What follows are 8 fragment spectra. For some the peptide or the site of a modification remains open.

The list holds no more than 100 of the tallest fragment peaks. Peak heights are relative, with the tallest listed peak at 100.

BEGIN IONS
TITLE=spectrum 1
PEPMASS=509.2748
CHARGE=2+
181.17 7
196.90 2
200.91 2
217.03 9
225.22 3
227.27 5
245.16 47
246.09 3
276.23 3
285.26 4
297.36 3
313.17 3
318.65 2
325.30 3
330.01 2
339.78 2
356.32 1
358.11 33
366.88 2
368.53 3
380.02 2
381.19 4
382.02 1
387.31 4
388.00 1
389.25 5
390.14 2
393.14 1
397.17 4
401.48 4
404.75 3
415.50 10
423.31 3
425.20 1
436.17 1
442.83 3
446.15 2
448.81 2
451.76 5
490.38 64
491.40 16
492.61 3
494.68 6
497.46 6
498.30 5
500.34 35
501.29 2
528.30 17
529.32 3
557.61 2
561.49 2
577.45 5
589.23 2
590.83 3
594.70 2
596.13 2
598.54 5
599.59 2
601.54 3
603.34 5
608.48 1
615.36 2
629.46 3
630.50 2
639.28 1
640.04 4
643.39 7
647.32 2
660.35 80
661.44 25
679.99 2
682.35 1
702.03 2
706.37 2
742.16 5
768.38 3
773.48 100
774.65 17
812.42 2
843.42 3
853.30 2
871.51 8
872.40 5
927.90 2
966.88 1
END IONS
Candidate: DELGITLEK, 0.99
Precursor mass error: -3.9 ppm
Matched intensity: 73%
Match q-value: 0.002
Assigned peaks:
- y7, 773.48
- y6, 660.35
- y4, 490.38
- b2, 245.16
- parent-H2O 2+, 500.34
- b3, 358.11
- y6 iso1, 661.44
- y7 iso1, 774.65
- b5, 528.30
- y4 iso1, 491.40
- a2, 217.03
- b8, 871.51
- y6-NH3, 643.39
- b8 iso1, 872.40
- y3, 389.25
- y5, 603.34
- b4-H2O, 397.17
- b6, 629.46
- y2, 276.23
- b5 iso1, 529.32
- y3 iso1, 390.14
- b6 iso1, 630.50

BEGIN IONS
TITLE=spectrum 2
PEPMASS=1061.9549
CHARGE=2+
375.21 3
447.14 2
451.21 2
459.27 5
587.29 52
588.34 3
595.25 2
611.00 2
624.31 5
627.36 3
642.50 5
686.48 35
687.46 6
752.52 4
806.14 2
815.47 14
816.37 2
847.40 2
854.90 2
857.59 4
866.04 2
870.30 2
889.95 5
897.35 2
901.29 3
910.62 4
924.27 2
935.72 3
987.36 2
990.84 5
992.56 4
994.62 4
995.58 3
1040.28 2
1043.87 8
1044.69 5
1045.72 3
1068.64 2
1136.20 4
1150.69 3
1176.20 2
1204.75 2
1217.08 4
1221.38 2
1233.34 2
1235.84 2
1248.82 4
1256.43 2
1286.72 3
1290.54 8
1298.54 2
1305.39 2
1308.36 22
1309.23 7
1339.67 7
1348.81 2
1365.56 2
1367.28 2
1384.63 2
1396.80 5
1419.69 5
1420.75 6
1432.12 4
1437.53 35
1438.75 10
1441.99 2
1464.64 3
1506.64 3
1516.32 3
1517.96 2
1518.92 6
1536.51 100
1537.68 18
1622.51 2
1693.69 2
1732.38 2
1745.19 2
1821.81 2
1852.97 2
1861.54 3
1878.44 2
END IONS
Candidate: [+42.0106]-SEAEAETQS[+79.9663]GPVEVPDIDK, 0.85; [+42.0106]-SEAEAET[+79.9663]QSGPVEVPDIDK, 0.10
Too few site-determining ions to place the modification firmly.
Precursor mass error: -1.8 ppm
Matched intensity: 63%
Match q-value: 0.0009
Assigned peaks (top candidate):
- b14, 1536.51
- y5, 587.29
- y6, 686.48
- b13, 1437.53
- b12, 1308.36
- b14 iso1, 1537.68
- y7, 815.47
- b12-H2O, 1290.54
- b13-H3PO4, 1339.67
- b12 iso1, 1309.23
- y6 iso1, 687.46
- b4, 459.27
- y9-NH3, 994.62
- y9-NH3 iso1, 995.58
- y5 iso1, 588.34
- y3, 375.21
- y13, 1464.64
- b8-H2O, 870.30
- y7 iso1, 816.37

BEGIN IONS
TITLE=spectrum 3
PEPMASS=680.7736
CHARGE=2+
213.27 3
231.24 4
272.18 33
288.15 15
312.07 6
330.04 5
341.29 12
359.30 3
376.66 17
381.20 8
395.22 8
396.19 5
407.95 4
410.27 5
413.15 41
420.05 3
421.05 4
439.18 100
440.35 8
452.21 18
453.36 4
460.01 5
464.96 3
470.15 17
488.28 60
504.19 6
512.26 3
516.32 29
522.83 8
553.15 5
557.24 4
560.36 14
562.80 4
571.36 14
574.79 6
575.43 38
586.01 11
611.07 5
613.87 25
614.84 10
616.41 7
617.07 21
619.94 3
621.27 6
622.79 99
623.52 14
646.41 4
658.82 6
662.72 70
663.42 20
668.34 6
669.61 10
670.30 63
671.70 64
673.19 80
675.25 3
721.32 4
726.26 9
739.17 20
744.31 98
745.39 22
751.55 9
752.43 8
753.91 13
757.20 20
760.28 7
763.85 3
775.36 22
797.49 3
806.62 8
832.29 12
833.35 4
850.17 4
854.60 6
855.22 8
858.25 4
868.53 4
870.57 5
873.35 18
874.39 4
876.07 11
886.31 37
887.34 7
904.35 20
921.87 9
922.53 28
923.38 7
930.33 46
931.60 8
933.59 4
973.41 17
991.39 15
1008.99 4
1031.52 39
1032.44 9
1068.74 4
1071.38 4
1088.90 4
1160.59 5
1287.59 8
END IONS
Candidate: EAETGEASFS[+79.9663]PR, 0.99
Precursor mass error: -1.3 ppm
Matched intensity: 55%
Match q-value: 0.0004
Assigned peaks:
- y3, 439.18
- y6, 744.31
- y5, 673.19
- parent-H2O 2+, 671.70
- b7-H2O, 670.30
- b5 or y4-H3PO4, 488.28
- y8, 930.33
- b4-H2O, 413.15
- y9, 1031.52
- y5-H3PO4, 575.43
- y2, 272.18
- y9 2+, 516.32
- b9, 922.53
- b8 or y7-H3PO4, 775.36
- y6 iso1, 745.39
- b9-H2O, 904.35
- y7, 873.35
- b5-H2O, 470.15
- b10-H3PO4, 991.39
- y3-H3PO4, 341.29
- y9 iso1, 1032.44
- y6-H2O, 726.26
- y3 iso1, 440.35
- b9 iso1, 923.38
- b3-H2O, 312.07
- y10, 1160.59
- b3, 330.04
- y6-H3PO4, 646.41
- y7 iso1, 874.39
- b10-H2O, 1071.38
- y9-H3PO4, 933.59

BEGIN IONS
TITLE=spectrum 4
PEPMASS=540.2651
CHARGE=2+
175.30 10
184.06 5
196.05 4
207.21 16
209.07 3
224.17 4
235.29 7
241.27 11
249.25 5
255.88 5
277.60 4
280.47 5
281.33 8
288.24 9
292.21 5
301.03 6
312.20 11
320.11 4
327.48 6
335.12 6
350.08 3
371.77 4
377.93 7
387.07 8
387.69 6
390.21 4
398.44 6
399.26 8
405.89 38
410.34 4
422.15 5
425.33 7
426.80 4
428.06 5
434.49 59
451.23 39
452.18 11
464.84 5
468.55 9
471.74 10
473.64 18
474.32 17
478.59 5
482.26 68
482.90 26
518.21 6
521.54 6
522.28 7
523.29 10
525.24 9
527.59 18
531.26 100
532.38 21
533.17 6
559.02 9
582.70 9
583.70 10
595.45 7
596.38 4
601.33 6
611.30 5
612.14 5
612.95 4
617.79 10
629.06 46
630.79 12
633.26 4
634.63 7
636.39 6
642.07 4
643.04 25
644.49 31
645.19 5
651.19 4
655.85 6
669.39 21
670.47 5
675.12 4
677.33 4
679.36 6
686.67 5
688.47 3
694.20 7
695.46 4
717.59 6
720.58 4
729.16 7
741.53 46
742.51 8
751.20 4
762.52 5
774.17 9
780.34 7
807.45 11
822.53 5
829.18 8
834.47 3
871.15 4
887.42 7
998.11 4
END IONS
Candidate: GGGS[+79.9663]PLGSVLR, 0.99
Precursor mass error: -1.5 ppm
Matched intensity: 27%
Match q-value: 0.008
Assigned peaks:
- y9-H3PO4 2+, 434.49
- y7, 741.53
- b6-H3PO4, 451.23
- y8-H3PO4 2+, 405.89
- y6, 644.49
- y4, 474.32
- b10-H3PO4, 807.45
- b4-H3PO4, 241.27
- b6-H3PO4 iso1, 452.18
- y1, 175.30
- y2, 288.24
- y7 iso1, 742.51
- b8-H3PO4, 595.45
- b10-H2O, 887.42

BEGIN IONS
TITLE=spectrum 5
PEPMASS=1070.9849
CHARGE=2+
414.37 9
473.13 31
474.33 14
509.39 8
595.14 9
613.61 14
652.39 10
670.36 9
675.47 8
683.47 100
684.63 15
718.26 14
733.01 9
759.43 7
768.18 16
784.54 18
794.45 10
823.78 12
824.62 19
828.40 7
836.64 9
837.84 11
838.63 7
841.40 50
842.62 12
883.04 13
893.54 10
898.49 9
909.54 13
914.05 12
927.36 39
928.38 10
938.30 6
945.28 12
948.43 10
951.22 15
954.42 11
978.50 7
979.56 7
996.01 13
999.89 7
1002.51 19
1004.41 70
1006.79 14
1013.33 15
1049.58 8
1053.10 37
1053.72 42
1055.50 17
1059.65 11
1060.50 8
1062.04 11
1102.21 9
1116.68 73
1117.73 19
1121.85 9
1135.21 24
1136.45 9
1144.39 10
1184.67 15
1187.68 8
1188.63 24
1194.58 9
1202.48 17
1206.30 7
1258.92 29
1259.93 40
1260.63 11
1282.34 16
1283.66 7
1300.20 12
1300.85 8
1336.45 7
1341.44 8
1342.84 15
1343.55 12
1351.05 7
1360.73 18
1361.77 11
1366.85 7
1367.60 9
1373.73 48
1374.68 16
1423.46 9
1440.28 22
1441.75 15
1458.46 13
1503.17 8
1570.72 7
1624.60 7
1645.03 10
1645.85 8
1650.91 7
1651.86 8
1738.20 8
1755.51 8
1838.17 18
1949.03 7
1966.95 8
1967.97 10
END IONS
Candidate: DTNS[+79.9663]GGGVDAAGAFGTPIANIR, 0.85; DT[+79.9663]NSGGGVDAAGAFGTPIANIR, 0.10
Too few site-determining ions to place the modification firmly.
Precursor mass error: -1.6 ppm
Matched intensity: 42%
Assigned peaks (top candidate):
- y6, 683.47
- y11, 1116.68
- y8, 841.40
- y14, 1373.73
- b11-H3PO4, 927.36
- y4, 473.13
- y13, 1258.92
- y11 iso1, 1117.73
- b16-H3PO4, 1360.73
- y7, 784.54
- b13-H3PO4, 1055.50
- b14-H3PO4, 1202.48
- y14 iso1, 1374.68
- b8, 768.18
- y6 iso1, 684.63
- b16, 1458.46
- b10, 954.42
- b16-H3PO4 iso1, 1361.77
- parent-H2O 2+, 1062.04
- y10, 1059.65
- b11-H3PO4 iso1, 928.38
- b21 iso1, 1967.97
- b8-H3PO4, 670.36
- b6-NH3, 595.14
- y12, 1187.68
- b21, 1966.95
- y10 iso1, 1060.50
- b18-H2O, 1650.91
- b14-NH3, 1283.66
- b18-H3PO4, 1570.72
- b21-H2O, 1949.03

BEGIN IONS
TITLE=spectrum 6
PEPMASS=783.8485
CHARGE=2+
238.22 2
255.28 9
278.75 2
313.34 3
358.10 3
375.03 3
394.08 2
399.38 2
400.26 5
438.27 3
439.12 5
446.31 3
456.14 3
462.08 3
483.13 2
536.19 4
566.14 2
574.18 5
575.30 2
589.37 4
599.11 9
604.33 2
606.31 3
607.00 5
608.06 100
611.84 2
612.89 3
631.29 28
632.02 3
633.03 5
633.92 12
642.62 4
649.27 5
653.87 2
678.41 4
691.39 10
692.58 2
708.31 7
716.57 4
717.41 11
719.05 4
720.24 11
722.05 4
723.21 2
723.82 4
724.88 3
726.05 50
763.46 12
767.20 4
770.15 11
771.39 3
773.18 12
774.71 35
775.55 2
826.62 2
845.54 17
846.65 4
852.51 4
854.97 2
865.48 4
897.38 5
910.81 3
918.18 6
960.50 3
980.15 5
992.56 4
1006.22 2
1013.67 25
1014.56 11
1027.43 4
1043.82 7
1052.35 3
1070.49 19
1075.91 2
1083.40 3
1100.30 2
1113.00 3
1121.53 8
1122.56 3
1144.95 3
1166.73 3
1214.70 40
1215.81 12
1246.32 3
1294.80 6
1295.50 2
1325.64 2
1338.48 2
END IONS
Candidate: NASGS[+79.9663]GPALTGQAAER, 0.70; NAS[+79.9663]GSGPALTGQAAER, 0.30
Too few site-determining ions to place the modification firmly.
Assigned peaks (top candidate):
- parent-H2O 2+, 774.71
- y6, 631.29
- y10, 1013.67
- y11, 1070.49
- y8, 845.54
- y10 iso1, 1014.56
- y14 2+, 691.39
- b3-H2O, 255.28
- y13-H3PO4 2+, 599.11
- b12, 1121.53
- b6-H2O, 536.19
- y8 iso1, 846.65
- b12 iso1, 1122.56
- y4, 446.31
- b6-H3PO4, 456.14
- b5-H3PO4, 399.38

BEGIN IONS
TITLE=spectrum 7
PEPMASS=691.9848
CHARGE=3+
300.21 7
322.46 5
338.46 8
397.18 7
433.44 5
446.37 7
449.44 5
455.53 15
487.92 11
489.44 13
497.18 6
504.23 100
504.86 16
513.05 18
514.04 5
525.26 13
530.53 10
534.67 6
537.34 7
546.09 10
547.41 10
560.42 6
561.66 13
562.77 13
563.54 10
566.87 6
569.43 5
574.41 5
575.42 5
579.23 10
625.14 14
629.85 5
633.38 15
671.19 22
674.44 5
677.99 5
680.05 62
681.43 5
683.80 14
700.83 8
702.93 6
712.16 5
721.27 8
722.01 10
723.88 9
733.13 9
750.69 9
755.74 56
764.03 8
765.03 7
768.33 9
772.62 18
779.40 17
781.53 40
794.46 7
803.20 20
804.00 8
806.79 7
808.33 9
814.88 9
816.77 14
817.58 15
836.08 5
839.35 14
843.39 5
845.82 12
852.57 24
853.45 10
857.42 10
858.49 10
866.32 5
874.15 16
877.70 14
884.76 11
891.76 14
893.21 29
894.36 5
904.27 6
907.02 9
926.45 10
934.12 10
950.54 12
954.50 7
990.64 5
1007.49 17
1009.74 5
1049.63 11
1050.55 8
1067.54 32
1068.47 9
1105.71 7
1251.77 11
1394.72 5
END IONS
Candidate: DAALAAGTWPLPGYGSGS[+79.9663]FR, 0.80; DAALAAGTWPLPGYGS[+79.9663]GSFR, 0.15
Too few site-determining ions to place the modification firmly.
Assigned peaks (top candidate):
- y9 2+, 504.23
- b16-H2O 2+, 755.74
- y14 2+, 781.53
- b11, 1067.54
- y16 2+, 852.57
- b8, 671.19
- y9, 1007.49
- y5, 633.38
- b9-H2O, 839.35
- y15 2+, 816.77
- y3, 489.44
- b19 2+, 950.54
- b9, 857.42
- y4, 546.09
- b11 iso1, 1068.47
- b15 2+, 721.27
- b10, 954.50
- y11-H3PO4 2+, 560.42

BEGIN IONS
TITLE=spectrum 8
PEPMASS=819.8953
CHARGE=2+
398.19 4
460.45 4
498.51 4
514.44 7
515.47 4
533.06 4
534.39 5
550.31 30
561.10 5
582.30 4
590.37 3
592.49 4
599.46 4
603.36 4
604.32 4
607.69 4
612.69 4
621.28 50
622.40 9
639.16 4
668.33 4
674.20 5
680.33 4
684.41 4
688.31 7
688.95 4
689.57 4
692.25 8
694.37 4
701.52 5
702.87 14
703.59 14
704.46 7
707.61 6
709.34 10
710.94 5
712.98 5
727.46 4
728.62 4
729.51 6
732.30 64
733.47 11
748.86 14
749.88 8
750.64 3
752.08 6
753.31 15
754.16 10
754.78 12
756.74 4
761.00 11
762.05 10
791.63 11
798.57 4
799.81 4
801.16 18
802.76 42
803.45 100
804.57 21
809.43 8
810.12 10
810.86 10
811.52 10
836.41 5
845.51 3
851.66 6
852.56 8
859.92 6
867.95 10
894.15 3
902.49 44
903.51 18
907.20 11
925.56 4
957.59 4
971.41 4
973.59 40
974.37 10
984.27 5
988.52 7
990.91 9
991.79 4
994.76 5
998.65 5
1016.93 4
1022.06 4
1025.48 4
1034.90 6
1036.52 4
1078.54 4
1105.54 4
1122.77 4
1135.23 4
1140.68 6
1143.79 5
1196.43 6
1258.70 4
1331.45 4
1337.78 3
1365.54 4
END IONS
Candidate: T[+79.9663]SLNGLAVAPTSSGGAR, 0.55; TS[+79.9663]LNGLAVAPTSSGGAR, 0.35
Too few site-determining ions to place the modification firmly.
Assigned peaks (top candidate):
- y9, 803.45
- y8, 732.30
- y10, 902.49
- y11, 973.59
- y9 iso1, 804.57
- y10 iso1, 903.51
- b9, 907.20
- y8 iso1, 733.47
- a7, 709.34
- parent-H2O 2+, 810.86
- b9-H3PO4, 809.43
- b8, 836.41
- y6, 534.39
- b4-H3PO4, 398.19
- b11, 1105.54

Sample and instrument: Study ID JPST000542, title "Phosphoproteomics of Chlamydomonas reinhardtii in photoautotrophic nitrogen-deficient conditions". Cleavage enzyme: trypsin. Spectra from LTQ Orbitrap. Fragment masses are of low resolution, good to about 0.5 m/z.